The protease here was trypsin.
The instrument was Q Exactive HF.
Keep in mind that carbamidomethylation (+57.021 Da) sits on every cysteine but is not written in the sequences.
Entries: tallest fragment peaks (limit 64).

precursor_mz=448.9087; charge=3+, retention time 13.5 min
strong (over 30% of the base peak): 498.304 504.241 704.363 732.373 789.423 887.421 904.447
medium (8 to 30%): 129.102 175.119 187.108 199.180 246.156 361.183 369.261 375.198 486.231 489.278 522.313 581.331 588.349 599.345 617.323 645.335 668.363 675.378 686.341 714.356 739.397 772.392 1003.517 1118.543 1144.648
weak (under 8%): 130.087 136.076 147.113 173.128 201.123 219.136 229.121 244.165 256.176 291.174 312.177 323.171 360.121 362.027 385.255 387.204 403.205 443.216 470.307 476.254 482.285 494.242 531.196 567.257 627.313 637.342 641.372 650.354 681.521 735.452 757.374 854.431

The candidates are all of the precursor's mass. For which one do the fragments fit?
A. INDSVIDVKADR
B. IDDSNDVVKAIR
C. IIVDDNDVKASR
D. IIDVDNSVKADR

D.

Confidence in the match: very strong, 99%
Peak identities:
904.447: y8
789.423: y7
887.421: y8-NH3
1003.517: y9
675.378: y6
489.278: y4
1118.543: y10
588.349: y5
199.180: a2
175.119: y1
361.183: y3
772.392: y7-NH3
443.216: int(IDVD)
757.374: b7